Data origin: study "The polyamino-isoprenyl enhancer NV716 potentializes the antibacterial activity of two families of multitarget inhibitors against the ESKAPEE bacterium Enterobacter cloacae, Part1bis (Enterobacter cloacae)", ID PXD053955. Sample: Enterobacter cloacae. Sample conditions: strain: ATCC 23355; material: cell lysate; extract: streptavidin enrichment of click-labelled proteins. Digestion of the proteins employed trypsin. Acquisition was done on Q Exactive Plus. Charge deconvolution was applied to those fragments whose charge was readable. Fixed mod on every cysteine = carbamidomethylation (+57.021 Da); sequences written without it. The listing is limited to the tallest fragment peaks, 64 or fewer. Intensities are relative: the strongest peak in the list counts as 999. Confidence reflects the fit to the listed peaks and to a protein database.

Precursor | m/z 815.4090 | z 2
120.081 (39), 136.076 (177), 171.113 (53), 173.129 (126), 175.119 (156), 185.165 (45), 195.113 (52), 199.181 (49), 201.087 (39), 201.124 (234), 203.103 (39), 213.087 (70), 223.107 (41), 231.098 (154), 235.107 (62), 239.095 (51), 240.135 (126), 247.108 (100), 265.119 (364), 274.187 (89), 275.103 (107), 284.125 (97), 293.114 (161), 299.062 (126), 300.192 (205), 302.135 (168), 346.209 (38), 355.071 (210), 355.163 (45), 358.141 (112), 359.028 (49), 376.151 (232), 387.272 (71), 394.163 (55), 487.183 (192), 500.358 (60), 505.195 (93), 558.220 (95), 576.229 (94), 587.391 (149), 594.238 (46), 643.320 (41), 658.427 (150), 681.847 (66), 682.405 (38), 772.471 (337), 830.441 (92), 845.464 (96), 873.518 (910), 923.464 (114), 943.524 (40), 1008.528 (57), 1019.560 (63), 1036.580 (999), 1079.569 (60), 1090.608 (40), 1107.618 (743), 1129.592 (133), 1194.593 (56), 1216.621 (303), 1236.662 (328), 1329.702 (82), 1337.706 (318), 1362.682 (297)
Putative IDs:
#1 EYTEAYTNASLIVR 0.99
Modifications: none; Error: -0.7 ppm; Backbone bonds with an ion: 12 of 13; Measured neutral mass: 1628.803 Da; Residues the ladder does not order: E1-Y2
Explained peaks: 1036.580 is y9+ | 873.518 is y8+ | 1107.618 is y10+ | 265.119 is a2+ | 772.471 is y7+ | 1236.662 is y11+ | 1337.706 is y12+ | 201.124 is internal-SL | 376.151 is b3-H2O+ | 136.076 is imm(Y) | 302.135 is internal-TEA | 293.114 is b2+ | 175.119 is y1+ | 231.098 is internal-TE | 658.427 is y6+ | 587.391 is y5+ | 173.129 is internal-SL-CO | 275.103 is b2-H2O+ | 284.125 is internal-TEA-H2O | 576.229 is b5-H2O+ | 505.195 is b4-H2O+ | 274.187 is y2+ | 387.272 is y3+ | 213.087 is internal-TE-H2O | 1019.560 is y9-NH3+ | 235.107 is internal-AY | 500.358 is y4+ | 394.163 is b3+ | 594.238 is b5+ | 203.103 is internal-TE-CO | 201.087 is internal-EA